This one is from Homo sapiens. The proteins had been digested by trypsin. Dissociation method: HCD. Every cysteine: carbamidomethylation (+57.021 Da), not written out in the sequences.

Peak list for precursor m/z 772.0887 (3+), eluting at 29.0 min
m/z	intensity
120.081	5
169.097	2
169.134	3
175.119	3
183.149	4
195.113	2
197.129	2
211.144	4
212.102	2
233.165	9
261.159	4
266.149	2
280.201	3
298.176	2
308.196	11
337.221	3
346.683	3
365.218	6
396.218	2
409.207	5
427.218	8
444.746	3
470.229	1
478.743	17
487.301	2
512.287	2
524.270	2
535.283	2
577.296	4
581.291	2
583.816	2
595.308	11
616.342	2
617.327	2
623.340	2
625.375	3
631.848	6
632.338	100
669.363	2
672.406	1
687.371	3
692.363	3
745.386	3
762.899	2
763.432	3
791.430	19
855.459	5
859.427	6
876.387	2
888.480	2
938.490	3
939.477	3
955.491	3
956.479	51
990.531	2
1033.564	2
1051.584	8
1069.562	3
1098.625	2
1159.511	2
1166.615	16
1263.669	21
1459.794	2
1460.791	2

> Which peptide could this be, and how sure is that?
FIPLSEPAPVPPIPNEQ(deam)QLAR
Match confidence: 95%
Other contenders: FIPLSEPAPVPPIPNEQQ(deam)LAR 5%

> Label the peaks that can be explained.
175.119 = y1, 487.301 = y4, 616.342 = y5, 745.386 = y6, 859.427 = y7, 956.479 = y8, 478.743 = y8^2, 1069.562 = y9, 535.283 = y9^2, 1166.615 = y10, 583.816 = y10^2, 1263.669 = y11, 632.338 = y11^2, 1459.794 = y13, 261.159 = b2, 687.371 = b6, 855.459 = b8, 1051.584 = b10, 470.229 = y8-17^2, 669.363 = b6-18, 1033.564 = b10-18, 233.165 = a2, 169.097 = internal PA, 169.134 = internal PV-28, 183.149 = internal IP-28, 195.113 = internal PP, 197.129 = internal PV, 211.144 = internal IP, 212.102 = internal PN, 266.149 = internal PAP, 298.176 = internal PLS, 308.196 = internal PPI, 365.218 = internal PAPV, 427.218 = internal PLSE, 524.270 = internal PLSEP, 595.308 = internal PLSEPA, 120.081 = imm(F), 1460.791 = y13 13C

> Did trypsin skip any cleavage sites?
None present.

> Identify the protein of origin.
COP9 signalosome complex subunit 8 (COPS8, Q99627), residues 179 to 199.

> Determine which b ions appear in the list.
b2, b6, b8 and b10.